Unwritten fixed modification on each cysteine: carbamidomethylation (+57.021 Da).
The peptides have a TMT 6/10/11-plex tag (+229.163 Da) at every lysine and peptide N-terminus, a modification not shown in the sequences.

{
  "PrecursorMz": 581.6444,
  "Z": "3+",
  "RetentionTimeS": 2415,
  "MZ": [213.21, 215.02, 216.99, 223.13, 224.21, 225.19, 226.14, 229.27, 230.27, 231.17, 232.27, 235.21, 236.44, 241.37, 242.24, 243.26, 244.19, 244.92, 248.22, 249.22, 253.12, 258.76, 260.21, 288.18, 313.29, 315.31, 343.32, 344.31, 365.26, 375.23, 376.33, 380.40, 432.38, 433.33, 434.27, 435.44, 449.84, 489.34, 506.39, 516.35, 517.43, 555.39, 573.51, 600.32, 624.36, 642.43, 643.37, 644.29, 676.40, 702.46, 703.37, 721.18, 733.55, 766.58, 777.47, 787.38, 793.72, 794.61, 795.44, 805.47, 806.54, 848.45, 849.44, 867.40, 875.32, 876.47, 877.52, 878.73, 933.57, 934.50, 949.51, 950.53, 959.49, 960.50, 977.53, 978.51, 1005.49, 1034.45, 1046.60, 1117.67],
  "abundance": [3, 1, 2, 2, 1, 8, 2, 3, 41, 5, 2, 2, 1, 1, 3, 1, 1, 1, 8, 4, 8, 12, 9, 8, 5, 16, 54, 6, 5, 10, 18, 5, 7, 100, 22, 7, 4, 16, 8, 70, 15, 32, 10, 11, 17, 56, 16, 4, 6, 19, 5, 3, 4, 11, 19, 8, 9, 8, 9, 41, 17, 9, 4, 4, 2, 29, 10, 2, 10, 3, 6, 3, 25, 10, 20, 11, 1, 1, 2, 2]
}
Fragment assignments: y1 +K at 376.33; y2 +G at 433.33; y4 +WM[Oxidation] at 766.58; y5 +T at 867.40; b1 +L at 343.32; b3 +PD at 555.39; b4 +S at 642.43; b5 +Y at 805.47; b6 +A at 876.47; b7 +T at 977.53; b7(2+) at 489.34; b4-H2O at 624.36; b8-H2O(2+) at 573.51; a1 at 315.31; b4+i at 643.37; b5+i at 806.54; b6+i at 877.52; b7+i at 978.51
What it could be:
1. LPDSYATWM[Oxidation]GK, probability 0.99
Modified residues: oxidation on M9; Calculated monoisotopic mass: 1741.9115 Da; Precursor error: -0.1 ppm; Share of listed intensity explained: 50%; Bond coverage: 8 of 10; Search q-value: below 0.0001; Protein's organism: Mus musculus

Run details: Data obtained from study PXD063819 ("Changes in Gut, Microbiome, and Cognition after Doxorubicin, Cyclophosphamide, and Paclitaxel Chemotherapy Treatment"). Sampled organism(s): Mus musculus. Digested with trypsin. For these measurements the instrument was Orbitrap Eclipse. Fragment masses are of low resolution, good to about 0.5 m/z.